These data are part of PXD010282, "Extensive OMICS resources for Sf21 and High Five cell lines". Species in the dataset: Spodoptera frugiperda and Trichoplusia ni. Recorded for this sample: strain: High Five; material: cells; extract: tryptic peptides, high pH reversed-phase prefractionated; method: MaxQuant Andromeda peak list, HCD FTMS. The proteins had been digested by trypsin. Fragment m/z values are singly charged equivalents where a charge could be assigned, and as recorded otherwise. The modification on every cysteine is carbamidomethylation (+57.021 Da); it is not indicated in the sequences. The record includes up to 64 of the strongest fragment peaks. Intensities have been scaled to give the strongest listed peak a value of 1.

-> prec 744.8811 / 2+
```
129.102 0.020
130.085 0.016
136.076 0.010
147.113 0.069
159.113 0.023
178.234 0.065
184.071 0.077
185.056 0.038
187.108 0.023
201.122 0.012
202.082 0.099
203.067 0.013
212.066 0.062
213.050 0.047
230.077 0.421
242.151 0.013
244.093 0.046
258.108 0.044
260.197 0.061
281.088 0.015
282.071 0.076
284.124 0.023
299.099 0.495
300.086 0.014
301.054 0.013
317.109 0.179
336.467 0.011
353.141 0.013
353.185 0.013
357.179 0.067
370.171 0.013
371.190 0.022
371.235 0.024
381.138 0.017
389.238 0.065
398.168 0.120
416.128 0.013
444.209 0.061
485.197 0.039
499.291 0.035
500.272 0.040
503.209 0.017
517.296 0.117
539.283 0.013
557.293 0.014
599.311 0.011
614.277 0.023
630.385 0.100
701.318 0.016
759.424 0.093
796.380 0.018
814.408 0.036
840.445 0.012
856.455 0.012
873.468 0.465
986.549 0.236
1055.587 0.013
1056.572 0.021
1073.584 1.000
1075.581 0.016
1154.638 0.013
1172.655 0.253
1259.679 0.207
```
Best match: NDSVSINELQELK (firm)
Modifications: none
Molecular formula: C62H105N17O25
Share of listed intensity explained: 90%
Cleavages seen: 11 of 12
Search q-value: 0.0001
Precursor neutral mass: 1487.748 Da
Residues the ladder does not order: N1-D2
Ion assignments: 147.113 [y1] | 260.197 [y2] | 389.238 [y3] | 517.296 [y4] | 630.385 [y5] | 759.424 [y6] | 873.468 [y7] | 986.549 [y8] | 1073.584 [y9] | 1172.655 [y10] | 1259.679 [y11] | 230.077 [b2] | 317.109 [b3] | 503.209 [b5] | 129.102 [y1-H2O] | 130.085 [y1-NH3] | 371.235 [y3-H2O] | 499.291 [y4-H2O] | 500.272 [y4-NH3] | 1055.587 [y9-H2O] | 1154.638 [y10-H2O] | 212.066 [b2-H2O] | 213.050 [b2-NH3] | 299.099 [b3-H2O] | 300.086 [b3-NH3] | 398.168 [b4-H2O] | 485.197 [b5-H2O] | 202.082 [a2] | 159.113 [int SV-CO] | 185.056 [int DS-H2O] | 187.108 [int SV] | 201.122 [int SI] | 203.067 [int DS] | 242.151 [int LQ] | 244.093 [int NE] | 258.108 [int QE] | 353.185 [int ELQ-H2O] | 357.179 [int INE] | 371.190 [int ELQ] | 444.209 [int SINE]